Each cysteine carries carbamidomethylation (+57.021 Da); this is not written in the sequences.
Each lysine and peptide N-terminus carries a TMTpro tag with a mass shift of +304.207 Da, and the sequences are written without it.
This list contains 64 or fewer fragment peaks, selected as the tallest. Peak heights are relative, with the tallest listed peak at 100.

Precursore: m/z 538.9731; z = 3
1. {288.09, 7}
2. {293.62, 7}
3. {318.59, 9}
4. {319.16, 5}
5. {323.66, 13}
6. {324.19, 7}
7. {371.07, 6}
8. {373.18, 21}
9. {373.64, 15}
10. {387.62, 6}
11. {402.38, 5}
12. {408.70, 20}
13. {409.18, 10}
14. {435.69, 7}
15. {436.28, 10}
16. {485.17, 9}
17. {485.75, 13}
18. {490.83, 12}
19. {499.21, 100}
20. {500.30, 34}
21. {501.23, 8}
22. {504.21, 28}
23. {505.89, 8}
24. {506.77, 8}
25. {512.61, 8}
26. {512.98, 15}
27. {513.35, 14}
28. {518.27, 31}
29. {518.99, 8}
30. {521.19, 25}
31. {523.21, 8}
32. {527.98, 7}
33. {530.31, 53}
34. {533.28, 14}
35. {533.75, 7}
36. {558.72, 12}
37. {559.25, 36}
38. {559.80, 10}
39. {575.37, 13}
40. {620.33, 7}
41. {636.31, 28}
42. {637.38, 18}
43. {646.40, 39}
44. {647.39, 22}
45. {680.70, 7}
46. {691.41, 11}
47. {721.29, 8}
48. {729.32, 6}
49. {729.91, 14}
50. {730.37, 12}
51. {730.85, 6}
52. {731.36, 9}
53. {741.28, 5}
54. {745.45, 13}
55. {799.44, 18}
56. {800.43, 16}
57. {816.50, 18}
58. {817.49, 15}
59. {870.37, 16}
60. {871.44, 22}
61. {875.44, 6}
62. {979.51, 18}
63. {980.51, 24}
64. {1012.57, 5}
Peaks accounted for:
y6²⁺	318.59
b6²⁺	408.70
y8²⁺	435.69
y9²⁺	485.75
y5	499.21
y5 13C	500.30
b2	504.21
y10²⁺	521.19
b8²⁺	559.25
b3	575.37
y6	636.31
b4	646.40
b5	745.45
y7 or b6-NH3	799.44
b6	816.50
y8	870.37
b7	979.51
Interpretation: QAAAVAYHPAGVR
Match probability: 99%
Other contenders: none found
PTMs: only the fixed ones
Chemical formula: C66[13C]7H116N20[15N]2O19
Intensity explained: 44%
Bonds covered: 7 of 12
Source protein: DNA primase/polymerase bifunctional N-terminal domain-containing protein (KY5_2581, A0A291Q7B5)
Protein positions: 96-108

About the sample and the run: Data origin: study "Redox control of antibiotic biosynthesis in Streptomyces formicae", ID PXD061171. Sample from Streptomyces formicae. Recorded for this sample: material: whole-cell biomass; medium: SFM agar; time: 5 days growth. The digesting enzyme was trypsin. Which instrument and fragmentation? Orbitrap Eclipse and CID. Fragment tolerance: 0.5 m/z.